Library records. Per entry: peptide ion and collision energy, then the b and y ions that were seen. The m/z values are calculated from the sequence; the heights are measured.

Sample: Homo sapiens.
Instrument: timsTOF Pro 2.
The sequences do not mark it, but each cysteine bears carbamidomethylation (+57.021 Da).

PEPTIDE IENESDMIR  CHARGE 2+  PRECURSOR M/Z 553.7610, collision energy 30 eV
243.134	8	b2
288.203	5	y2
357.177	5	b3
419.243	7	y3
486.219	5	b4
534.270	9	y4
573.251	4	b5
621.302	20	y5
750.345	14	y6
864.388	100	y7
993.431	55	y8

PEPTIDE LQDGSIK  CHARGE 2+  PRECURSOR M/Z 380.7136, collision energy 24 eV
242.150	14	b2
260.197	22	y2
347.229	13	y3
357.177	5	b3
404.250	14	y4
501.230	9	b5
519.277	100	y5
647.336	83	y6

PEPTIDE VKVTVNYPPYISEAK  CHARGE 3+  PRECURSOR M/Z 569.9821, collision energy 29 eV
274.158	15	y5(2+)
347.193	36	y3
404.216	35	y7(2+)
428.287	30	b4
451.261	30	b8(2+)
452.742	61	y8(2+)
547.309	47	y5
581.319	30	b10(2+)
591.295	23	y10(2+)
641.398	17	b6
681.377	43	b12(2+)
710.372	18	y6
804.461	17	b7
807.425	100	y7
904.477	37	y8